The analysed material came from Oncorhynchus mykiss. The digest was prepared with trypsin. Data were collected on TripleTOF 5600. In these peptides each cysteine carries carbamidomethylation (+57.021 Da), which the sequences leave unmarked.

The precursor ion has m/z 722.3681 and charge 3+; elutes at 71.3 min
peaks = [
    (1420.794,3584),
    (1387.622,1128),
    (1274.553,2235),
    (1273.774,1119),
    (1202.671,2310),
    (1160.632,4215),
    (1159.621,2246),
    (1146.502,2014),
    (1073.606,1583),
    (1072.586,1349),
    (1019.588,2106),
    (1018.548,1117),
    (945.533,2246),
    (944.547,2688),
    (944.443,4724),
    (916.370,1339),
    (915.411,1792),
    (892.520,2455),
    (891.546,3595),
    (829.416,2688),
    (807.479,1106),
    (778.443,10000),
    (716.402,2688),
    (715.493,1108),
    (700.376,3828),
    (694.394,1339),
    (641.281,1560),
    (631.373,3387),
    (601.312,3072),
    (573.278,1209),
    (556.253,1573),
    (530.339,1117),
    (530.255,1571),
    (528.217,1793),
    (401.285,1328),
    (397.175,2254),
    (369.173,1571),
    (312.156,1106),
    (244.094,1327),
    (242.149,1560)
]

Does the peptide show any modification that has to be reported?
No reportable modification.

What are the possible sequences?
* RSAQSAVEDSDQIFTELIR 99%

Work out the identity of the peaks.
401.29 y(3), 530.34 y(4), 631.37 y(5), 778.44 y(6), 891.55 y(7), 1019.59 y(8), 601.31 b(6), 700.38 b(7), 829.42 b(8), 944.44 b(9), 1146.50 b(11), 1274.55 b(12), 1387.62 b(13), 242.15 QI internal, 244.09 DQ internal

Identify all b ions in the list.
b6, b7, b8, b9, b11, b12 and b13.

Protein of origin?
Fish virus induced TRIM protein (A0A8K9Y7M5), residues 232 to 250 (other genes whose proteins hold it: 44).